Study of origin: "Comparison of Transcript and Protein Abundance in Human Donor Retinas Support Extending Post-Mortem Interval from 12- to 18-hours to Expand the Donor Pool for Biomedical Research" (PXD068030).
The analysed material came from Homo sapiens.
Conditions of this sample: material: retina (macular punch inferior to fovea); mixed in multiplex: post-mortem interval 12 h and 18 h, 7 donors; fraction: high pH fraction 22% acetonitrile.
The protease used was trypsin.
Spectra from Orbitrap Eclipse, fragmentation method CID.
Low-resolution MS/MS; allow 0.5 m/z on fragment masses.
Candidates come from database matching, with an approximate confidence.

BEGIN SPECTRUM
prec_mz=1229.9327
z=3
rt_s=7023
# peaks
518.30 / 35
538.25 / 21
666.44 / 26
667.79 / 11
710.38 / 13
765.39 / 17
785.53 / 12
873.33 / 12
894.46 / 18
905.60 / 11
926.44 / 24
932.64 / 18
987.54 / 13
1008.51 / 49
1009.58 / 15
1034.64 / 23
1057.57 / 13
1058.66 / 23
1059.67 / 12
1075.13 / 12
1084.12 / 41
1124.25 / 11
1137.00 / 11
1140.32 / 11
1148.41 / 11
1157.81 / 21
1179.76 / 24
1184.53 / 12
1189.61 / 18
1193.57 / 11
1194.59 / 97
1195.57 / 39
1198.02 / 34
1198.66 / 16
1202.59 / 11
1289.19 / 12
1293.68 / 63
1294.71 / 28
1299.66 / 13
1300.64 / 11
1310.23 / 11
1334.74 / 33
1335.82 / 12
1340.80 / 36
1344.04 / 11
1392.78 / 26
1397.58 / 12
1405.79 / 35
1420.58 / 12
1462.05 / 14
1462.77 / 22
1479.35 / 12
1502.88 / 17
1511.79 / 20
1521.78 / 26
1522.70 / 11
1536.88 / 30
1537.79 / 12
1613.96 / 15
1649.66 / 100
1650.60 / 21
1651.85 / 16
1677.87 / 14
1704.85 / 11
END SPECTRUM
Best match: (+304.21)-NVPGIDSAYLAMDTEEGVEVVWNEVQFSER
P(correct): 99%
Could also be: none
Mods: a TMTpro tag on the N-terminus | Elemental formula: C156[13C]7H248N38[15N]2O55S | Precursor mass error: +0.8 ppm | Backbone bonds with an ion: 20 of 29 | Protein's organism: Homo sapiens | Neutral mass: 3686.776 Da | Stretches of unproven order: N1-V2, P3-I5, D6-S7, Y9-L10, T14-E16, S28-R30
Peak assignments: b2 518.30 | y4 538.25 | y5 666.44 | y6 765.39 | b5 785.53 | y7 894.46 | b15-H2O(2+) 932.64 | b7 987.54 | y8 1008.51 | y8 M+1 1009.58 | b17(2+) 1034.64 | b8 1058.66 | b8 M+1 1059.67 | b18-H2O(2+) 1075.13 | b18(2+) 1084.12 | y9 1194.59 | y9 M+1 1195.57 | b20(2+) 1198.02 | y10 1293.68 | y10 M+1 1294.71 | b10 1334.74 | b10 M+1 1335.82 | b22(2+) 1340.80 | y11 1392.78 | b23(2+) 1397.58 | b11 1405.79 | b25-H2O(2+) 1502.88 | b25(2+) 1511.79 | y12 1521.78 | y12 M+1 1522.70 | b12 1536.88 | b12 M+1 1537.79 | b27(2+) 1649.66 | b13 1651.85 | y14 1677.87